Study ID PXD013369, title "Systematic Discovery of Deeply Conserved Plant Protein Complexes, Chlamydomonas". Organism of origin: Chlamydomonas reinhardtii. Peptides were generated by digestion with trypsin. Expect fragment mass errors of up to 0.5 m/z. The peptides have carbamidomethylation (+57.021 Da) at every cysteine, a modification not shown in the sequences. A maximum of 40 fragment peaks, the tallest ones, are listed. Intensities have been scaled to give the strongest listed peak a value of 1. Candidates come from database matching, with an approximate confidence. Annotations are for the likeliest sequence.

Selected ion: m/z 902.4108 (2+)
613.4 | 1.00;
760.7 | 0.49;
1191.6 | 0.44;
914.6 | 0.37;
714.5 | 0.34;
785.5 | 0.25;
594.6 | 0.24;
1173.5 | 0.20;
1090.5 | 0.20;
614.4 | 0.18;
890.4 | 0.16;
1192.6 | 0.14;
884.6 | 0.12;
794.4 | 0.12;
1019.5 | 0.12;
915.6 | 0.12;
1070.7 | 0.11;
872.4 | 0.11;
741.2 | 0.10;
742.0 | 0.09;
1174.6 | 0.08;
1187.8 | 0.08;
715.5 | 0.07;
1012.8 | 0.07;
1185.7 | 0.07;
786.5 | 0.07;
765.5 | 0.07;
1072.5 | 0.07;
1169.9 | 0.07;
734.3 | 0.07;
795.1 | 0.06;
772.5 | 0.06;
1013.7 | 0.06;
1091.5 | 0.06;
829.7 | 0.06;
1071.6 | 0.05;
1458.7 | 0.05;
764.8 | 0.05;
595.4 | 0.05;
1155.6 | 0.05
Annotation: 613.4 (y(6)) | 714.5 (y(7)) | 785.5 (y(8)) | 914.6 (y(9)) | 1070.7 (y(11)) | 1185.7 (y(12)) | 794.4 (y(15) 2+) | 734.3 (b(6)) | 890.4 (b(8)) | 1019.5 (b(9)) | 1090.5 (b(10)) | 1191.6 (b(11)) | 1458.7 (b(14)) | 872.4 (b(8)-H2O) | 1072.5 (b(10)-H2O) | 1173.5 (b(11)-H2O) | 614.4 (y(6) 13C) | 715.5 (y(7) 13C) | 786.5 (y(8) 13C) | 915.6 (y(9) 13C) | 1071.6 (y(11) 13C) | 1091.5 (b(10) 13C) | 1174.6 (b(11)-H2O 13C) | 1192.6 (b(11) 13C)
Candidates, best first:
#1 SEWDTDGVEATPGLGNR (prob. 99%)
Mods: none; Calculated mass: 1802.8071 Da; Cleavages seen: 8 of 16; Protein: Uncharacterized protein (CHLRE_12g494100v5, A0A2K3D1T9); Position in protein: 206-222; Organism: Chlamydomonas reinhardtii; Neutral mass: 1802.807 Da; Residues the ladder does not order: S1-E2, W3-T5, G7-V8, P12-L14, G15-R17